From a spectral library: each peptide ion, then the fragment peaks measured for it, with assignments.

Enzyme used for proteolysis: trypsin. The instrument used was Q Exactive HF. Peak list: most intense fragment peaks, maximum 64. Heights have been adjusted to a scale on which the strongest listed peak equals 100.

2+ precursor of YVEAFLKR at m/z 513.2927
[120.081,16] Imm-F;
[129.102,8];
[130.086,2];
[136.075,92] Imm-Y;
[147.113,4];
[165.102,5];
[173.092,2];
[175.119,16] y1;
[185.165,2];
[199.180,4];
[201.123,2] int(VE-28);
[229.119,2] int(VE);
[235.144,84] a2;
[245.078,2];
[248.160,3];
[255.648,1];
[259.109,2];
[263.138,17] b2;
[276.134,2];
[282.186,2] y4(2+);
[300.156,2] int(VEA);
[303.214,3] y2;
[317.188,7];
[317.702,3] y5(2+);
[339.702,3];
[348.156,4] int(EAF);
[362.206,3];
[373.221,10] y6-18(2+);
[382.227,5] y6(2+);
[392.182,4] b3;
[416.297,5] y3;
[430.719,2];
[431.761,7] y7(2+);
[432.757,1];
[498.304,4];
[509.239,4];
[563.263,2];
[563.364,12] y4;
[580.285,3];
[616.802,1];
[622.321,3];
[633.371,3];
[634.404,32] y5;
[636.416,2];
[661.373,3];
[669.352,2];
[673.345,3];
[676.349,2];
[678.385,3];
[687.367,3];
[696.346,1];
[705.338,2];
[733.371,2];
[745.427,7] y6-18;
[750.386,13];
[751.376,7];
[761.432,2];
[763.444,100] y6;
[789.414,3];
[861.421,2];
[862.518,16] y7;
[890.478,2];
[918.467,3];
[919.489,1]
Match probability: 99%

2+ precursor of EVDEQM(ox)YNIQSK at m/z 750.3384
[129.103,27] y1-18;
[131.387,12];
[183.113,50];
[201.123,100] a2;
[211.107,30] b2-18;
[229.118,22] b2;
[234.145,50] y2;
[235.145,13];
[245.077,31] int(DE);
[261.156,14];
[307.291,13];
[326.135,32] b3-18;
[341.218,18];
[344.192,22] y3-18;
[345.178,34] y3-17;
[362.205,29] y3;
[475.287,22] y4;
[525.658,14];
[589.330,32] y5;
[724.006,13];
[752.399,22] y6;
[835.431,24] y7-64;
[850.695,12];
[899.433,19] y7;
[900.421,14];
[1010.456,15] y8-17;
[1207.553,22];
[1271.559,26] y10;
[1272.542,24]
Match probability: 99%

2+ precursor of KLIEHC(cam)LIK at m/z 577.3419
[120.080,4];
[123.149,3];
[129.102,100] y1-18;
[130.086,17] y1-17;
[136.076,14];
[138.055,6];
[147.113,29] y1;
[149.045,8];
[167.055,5];
[173.129,11];
[175.119,4];
[175.651,5];
[197.166,11];
[198.088,8];
[201.121,6];
[221.085,14];
[224.175,7] b2-18;
[239.094,19];
[242.187,9] b2;
[260.199,11] y2;
[274.121,5];
[281.052,6];
[285.010,15];
[293.560,4];
[299.064,13];
[303.175,6];
[314.682,5];
[315.175,4];
[355.070,57];
[377.211,5];
[391.206,11] b6(2+);
[402.240,4];
[415.041,5];
[425.744,4];
[433.750,10];
[447.748,11] b7(2+);
[490.293,9];
[533.316,8] y4;
[540.229,7];
[568.833,6] prec-17(2+);
[653.310,16];
[670.371,13] y5;
[670.837,6];
[766.394,14];
[799.418,20] y6;
[866.485,5];
[879.467,7];
[894.482,9] b7;
[912.498,48] y7;
[1007.565,10] b8;
[1025.589,19] y8
Match probability: 99%

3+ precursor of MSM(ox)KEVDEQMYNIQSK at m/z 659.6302
[127.087,15];
[129.066,15];
[129.102,99] y1-18;
[130.086,19] y1-17;
[136.076,84] Imm-Y;
[138.055,67];
[146.063,27];
[147.113,50] y1;
[155.081,23];
[170.092,13];
[175.119,14];
[187.109,33] int(VD-28);
[191.085,40] a2;
[195.076,11];
[202.054,13];
[212.105,20];
[215.103,11] int(VD);
[215.139,15];
[216.136,10] y2-18;
[218.097,13];
[219.080,37] b2;
[234.145,52] y2;
[239.279,9];
[242.149,13] int(IQ);
[245.078,21] int(DE);
[260.108,9] int(QM);
[269.843,10];
[276.102,19];
[278.114,38] int(YN);
[338.183,37];
[344.193,26] y3-18;
[345.179,35] y3-17;
[346.174,11];
[362.204,34] y3;
[391.202,12];
[409.154,15] int(MYN);
[475.289,38] y4;
[483.705,12] b8(2+);
[492.207,21];
[589.334,51] y5;
[605.280,10];
[626.701,14];
[627.030,19];
[630.368,19];
[642.839,14];
[690.329,12];
[706.317,23];
[726.382,14];
[729.349,15];
[731.729,26];
[735.376,11] y6-17;
[752.393,100] y6;
[790.434,12];
[805.421,45];
[806.410,14];
[837.350,14] b7;
[861.443,13];
[883.437,60] y7;
[899.432,15];
[935.447,14];
[950.409,16];
[966.391,16] b8;
[1094.453,19] b9
Match probability: 85%
Close rivals: M(ox)SMKEVDEQMYNIQSK [10%]

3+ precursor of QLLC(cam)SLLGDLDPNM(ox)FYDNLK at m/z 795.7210
[120.081,55] Imm-F;
[129.102,41] y1-18;
[133.043,12] Imm-C(cam);
[136.076,100] Imm-Y;
[143.118,17];
[147.113,25] y1;
[159.092,18];
[167.082,14];
[171.113,19];
[173.129,20];
[175.119,27];
[187.145,10];
[197.129,11];
[199.181,21];
[201.123,31];
[212.103,40];
[214.156,14] a2;
[227.176,12];
[229.119,17];
[242.150,19] b2;
[286.141,17] int(LGD);
[303.214,10];
[311.173,14];
[355.232,13] b3;
[389.221,13];
[417.731,29];
[423.198,10];
[485.265,15];
[489.273,11] y4;
[499.263,34];
[547.271,14] y9-64(2+);
[549.311,13];
[555.806,18];
[566.298,10];
[579.268,34] y9(2+);
[602.298,11] b5;
[640.378,19];
[641.849,10];
[652.331,22] y5;
[667.732,10];
[667.934,22];
[668.131,25];
[668.341,12];
[680.344,12];
[697.372,14] b6-18;
[715.378,16] b6;
[777.409,16];
[799.404,20] y6;
[834.661,19];
[834.916,23];
[882.457,10];
[946.447,15] y7;
[947.462,10];
[971.482,16];
[982.485,11] b9-18;
[996.507,13];
[997.496,11];
[1000.512,10] b9;
[1060.487,16] y8;
[1093.537,29] y9-64;
[1112.559,11];
[1113.521,10];
[1131.603,11];
[1157.534,29] y9
Match probability: 99%